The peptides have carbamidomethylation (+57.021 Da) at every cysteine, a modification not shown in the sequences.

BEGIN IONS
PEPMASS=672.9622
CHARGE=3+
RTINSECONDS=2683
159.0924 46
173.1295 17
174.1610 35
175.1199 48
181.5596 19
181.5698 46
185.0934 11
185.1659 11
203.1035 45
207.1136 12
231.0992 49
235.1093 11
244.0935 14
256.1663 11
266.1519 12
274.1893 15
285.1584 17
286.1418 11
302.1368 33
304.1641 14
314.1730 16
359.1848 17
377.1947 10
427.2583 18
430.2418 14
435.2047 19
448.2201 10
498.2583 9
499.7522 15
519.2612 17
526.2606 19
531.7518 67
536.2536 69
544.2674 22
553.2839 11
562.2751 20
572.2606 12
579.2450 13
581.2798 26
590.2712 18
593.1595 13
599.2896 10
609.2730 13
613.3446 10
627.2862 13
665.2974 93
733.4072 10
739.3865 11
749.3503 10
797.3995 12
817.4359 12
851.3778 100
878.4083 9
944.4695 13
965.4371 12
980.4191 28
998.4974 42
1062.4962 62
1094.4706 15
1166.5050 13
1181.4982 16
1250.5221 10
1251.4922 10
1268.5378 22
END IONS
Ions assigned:
  175.12 y1 +R
  304.16 y2 +E
  435.20 y3 +M
  536.25 y4 +T
  665.30 y5 +E
  851.38 y6 +W
  980.42 y7 +E
  1094.47 y8 +N
  1181.50 y9 +S
  1268.54 y10 +S
  231.10 b2 +TE
  302.14 b3 +A
  579.25 b5 +YN
  749.35 b6 +K(ac)
  1166.51 b10
  1250.52 y10-H2O
  203.10 a2
  207.11 internal-AY-CO
  235.11 internal-AY
  244.09 internal-NE
  285.16 internal-NK(ac)
  448.22 internal-YNK(ac)
  519.26 internal-AYNK(ac)
  159.09 W immonium
Sequence: TEAYNK(ac)SSNEWETMER
Confidence: firm, 99%
Modified residues: acetylation on K6
Calculated monoisotopic mass: 2015.8531 Da
Explained intensity: 50%
Bond coverage: 13 of 15
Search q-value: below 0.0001
Protein's organism: Saccharomyces cerevisiae
Precursor neutral mass: 2015.865 Da

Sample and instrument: Organism of origin: Saccharomyces cerevisiae. Conditions of this sample: material: cells; medium: medium lacking leucine and uracil. Digestion protease: trypsin. The measurements used Orbitrap Eclipse as the mass spectrometer and HCD for fragmentation.